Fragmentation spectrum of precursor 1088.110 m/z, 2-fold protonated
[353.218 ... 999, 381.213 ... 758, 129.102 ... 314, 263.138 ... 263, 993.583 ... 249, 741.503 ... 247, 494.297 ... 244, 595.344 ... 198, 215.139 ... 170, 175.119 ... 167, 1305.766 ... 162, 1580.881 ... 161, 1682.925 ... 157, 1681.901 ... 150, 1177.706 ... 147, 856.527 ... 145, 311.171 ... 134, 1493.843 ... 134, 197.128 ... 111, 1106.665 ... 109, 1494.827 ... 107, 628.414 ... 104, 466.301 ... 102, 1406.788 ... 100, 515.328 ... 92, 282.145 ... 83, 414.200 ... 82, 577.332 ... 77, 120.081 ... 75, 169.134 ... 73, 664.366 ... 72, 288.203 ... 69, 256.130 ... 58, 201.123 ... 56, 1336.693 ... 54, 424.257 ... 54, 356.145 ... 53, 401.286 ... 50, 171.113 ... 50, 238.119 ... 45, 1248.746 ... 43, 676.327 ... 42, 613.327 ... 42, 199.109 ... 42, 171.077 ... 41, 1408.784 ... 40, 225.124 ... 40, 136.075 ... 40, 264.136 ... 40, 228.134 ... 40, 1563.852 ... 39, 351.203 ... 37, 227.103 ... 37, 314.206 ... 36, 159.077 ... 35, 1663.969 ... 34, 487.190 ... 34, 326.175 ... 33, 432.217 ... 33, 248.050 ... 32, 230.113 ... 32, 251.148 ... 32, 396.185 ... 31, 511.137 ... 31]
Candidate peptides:
1) [Gln->pyro-Glu]-QIGVITSSTGAALHDILNILR - 99%
Modified residues: cyclisation to pyroglutamate on the N-terminus
Calculated monoisotopic mass: 2174.2059 Da
Bond coverage: 18 of 20
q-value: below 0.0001
From protein: Exodeoxyribonuclease 7 large subunit (xseA, B4EY61)
Location: 141-161
Protein's organism: Proteus mirabilis
Precursor neutral mass: 2174.205 Da
Fragment assignments:
[353.218 ... 999 "a4", 381.213 ... 758 "b4", 129.102 ... 314 "unassigned", 263.138 ... 263 "unassigned", 993.583 ... 249 "y8", 741.503 ... 247 "y6", 494.297 ... 244 "b5", 595.344 ... 198 "b6", 215.139 ... 170 "IT internal", 175.119 ... 167 "y1", 1305.766 ... 162 "y12", 1580.881 ... 161 "y15", 1682.925 ... 157 "unassigned", 1681.901 ... 150 "unassigned", 1177.706 ... 147 "y10", 856.527 ... 145 "y7", 311.171 ... 134 "unassigned", 1493.843 ... 134 "y14", 197.128 ... 111 "a2", 1106.665 ... 109 "y9", 1494.827 ... 107 "unassigned", 628.414 ... 104 "y5", 466.301 ... 102 "a5", 1406.788 ... 100 "unassigned", 515.328 ... 92 "y4", 282.145 ... 83 "b3", 414.200 ... 82 "unassigned", 577.332 ... 77 "b6-18", 120.081 ... 75 "unassigned", 169.134 ... 73 "unassigned", 664.366 ... 72 "b7-18", 288.203 ... 69 "y2", 256.130 ... 58 "unassigned", 201.123 ... 56 "unassigned", 1336.693 ... 54 "unassigned", 424.257 ... 54 "unassigned", 356.145 ... 53 "unassigned", 401.286 ... 50 "y3", 171.113 ... 50 "IG internal", 238.119 ... 45 "unassigned", 1248.746 ... 43 "y11", 676.327 ... 42 "unassigned", 613.327 ... 42 "unassigned", 199.109 ... 42 "unassigned", 171.077 ... 41 "unassigned", 1408.784 ... 40 "unassigned", 225.124 ... 40 "b2", 136.075 ... 40 "unassigned", 264.136 ... 40 "b3-18", 228.134 ... 40 "LN internal", 1563.852 ... 39 "y15-17", 351.203 ... 37 "unassigned", 227.103 ... 37 "unassigned", 314.206 ... 36 "VIT internal", 159.077 ... 35 "TG internal", 1663.969 ... 34 "unassigned", 487.190 ... 34 "unassigned", 326.175 ... 33 "unassigned", 432.217 ... 33 "unassigned", 248.050 ... 32 "unassigned", 230.113 ... 32 "TGA internal", 251.148 ... 32 "LH internal", 396.185 ... 31 "unassigned", 511.137 ... 31 "unassigned"]

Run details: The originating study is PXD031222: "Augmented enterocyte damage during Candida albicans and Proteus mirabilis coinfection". The study covers Candida albicans and Proteus mirabilis HI4320. Conditions of this sample: strain: HI4320; medium: KBM cell culture medium; treatment: none (unconditioned medium); time: 5 h. The enzyme used for digestion was trypsin. Which instrument? Q Exactive HF.